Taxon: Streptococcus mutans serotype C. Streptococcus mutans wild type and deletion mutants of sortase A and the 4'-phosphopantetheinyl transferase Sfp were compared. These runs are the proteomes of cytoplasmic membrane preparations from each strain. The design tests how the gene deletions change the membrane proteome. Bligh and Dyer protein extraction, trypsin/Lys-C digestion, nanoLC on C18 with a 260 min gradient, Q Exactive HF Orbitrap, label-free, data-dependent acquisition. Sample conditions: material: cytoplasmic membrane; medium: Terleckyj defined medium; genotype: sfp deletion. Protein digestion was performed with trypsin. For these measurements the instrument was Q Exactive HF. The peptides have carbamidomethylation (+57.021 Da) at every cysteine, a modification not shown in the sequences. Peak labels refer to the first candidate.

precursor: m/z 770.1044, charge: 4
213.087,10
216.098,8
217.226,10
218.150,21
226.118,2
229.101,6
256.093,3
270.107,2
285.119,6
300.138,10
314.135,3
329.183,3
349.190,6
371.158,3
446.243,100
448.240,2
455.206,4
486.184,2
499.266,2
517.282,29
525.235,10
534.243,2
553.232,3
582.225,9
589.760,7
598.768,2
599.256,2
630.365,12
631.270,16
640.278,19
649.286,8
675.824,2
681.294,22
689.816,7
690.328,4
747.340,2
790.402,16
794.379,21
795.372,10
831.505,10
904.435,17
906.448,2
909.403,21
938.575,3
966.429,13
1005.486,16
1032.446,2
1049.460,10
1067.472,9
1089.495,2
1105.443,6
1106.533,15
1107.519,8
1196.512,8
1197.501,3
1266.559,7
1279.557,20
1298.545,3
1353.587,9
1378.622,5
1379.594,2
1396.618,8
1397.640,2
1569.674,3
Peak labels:
218.150,y2 +AK
349.190,y3 +M
446.243,y4 +P
517.282,y5 +A
630.365,y6 +L
790.402,y7 +C
904.435,y8 +N
1005.486,y9 +T
1106.533,y10 +T
1266.559,y11 +C
1353.587,y12 +S
216.098,b2 +NT
582.225,b5 +NHD
681.294,b6 +V
794.379,b7 +L
909.403,b8 +D
455.206,b8^2+
966.429,b9 +G
1067.472,b10 +T
534.243,b10^2+
1196.512,b11 +E
598.768,b11^2+
649.286,b12^2+ +T
1396.618,b13 +V
1089.495,y10-17
1049.460,b10-18
525.235,b10-18^2+
589.760,b11-18^2+
1279.557,b12-18
640.278,b12-18^2+
1378.622,b13-18
1379.594,b13-17
689.816,b13-18^2+
229.101,int PM
300.138,int APM
329.183,int ISGA
Proposed sequence: NTNHDVLDGTETVISGASCTTNCLAPMAK
How sure: 99%
Precursor error: -0.5 ppm
Intensity explained: 79%
Bond coverage: 21 of 28
Protein match: Glyceraldehyde-3-phosphate dehydrogenase (gapC, Q8DVV3)
Order not fixed by the main ion series: N1-T2, N3-D5, I14-A17, A28-K29